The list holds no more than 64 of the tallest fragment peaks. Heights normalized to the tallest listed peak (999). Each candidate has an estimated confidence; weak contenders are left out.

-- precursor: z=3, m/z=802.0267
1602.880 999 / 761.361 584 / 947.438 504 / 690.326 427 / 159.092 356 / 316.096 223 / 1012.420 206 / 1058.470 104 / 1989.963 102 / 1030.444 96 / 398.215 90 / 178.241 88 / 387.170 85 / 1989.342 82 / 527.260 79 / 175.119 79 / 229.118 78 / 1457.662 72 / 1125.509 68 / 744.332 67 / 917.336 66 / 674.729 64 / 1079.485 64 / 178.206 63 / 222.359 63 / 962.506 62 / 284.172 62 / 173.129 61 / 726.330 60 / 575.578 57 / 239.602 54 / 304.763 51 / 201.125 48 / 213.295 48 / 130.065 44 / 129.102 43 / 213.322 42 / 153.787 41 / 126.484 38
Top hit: EGM[+15.9949]VTMHDILDAQWAYENHK
Confidence: highly likely
Close rivals: none in contention
Elemental formula: C104H154N28O34S2
Theoretical neutral mass: 2403.0624 Da
Mass error: -1.7 ppm
Matched intensity: 60%
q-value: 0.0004
Neutral mass: 2403.058 Da
Assigned peaks:
* 129.102 = y1-H2O
* 159.092 = imm. W
* 173.129 = int. VT-CO
* 201.125 = int. VT
* 229.118 = int. DI
* 284.172 = y2
* 316.096 = b3-H2O
* 398.215 = y3
* 527.260 = y4
* 690.326 = y5
* 744.332 = y6-NH3
* 761.361 = y6
* 917.336 = b8
* 947.438 = y7
* 1012.420 = b9-H2O
* 1030.444 = b9
* 1058.470 = y8-NH3
* 1125.509 = b10-H2O
* 1457.662 = b13

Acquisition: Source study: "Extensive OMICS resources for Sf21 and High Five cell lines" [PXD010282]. Species listed for the study: Spodoptera frugiperda and Trichoplusia ni. Sample details: strain: High Five; material: cells; extract: tryptic peptides, high pH reversed-phase prefractionated; method: MaxQuant Andromeda peak list, HCD FTMS. Proteins were subjected to digestion with trypsin. Note that fragments of known charge are reported as if singly charged.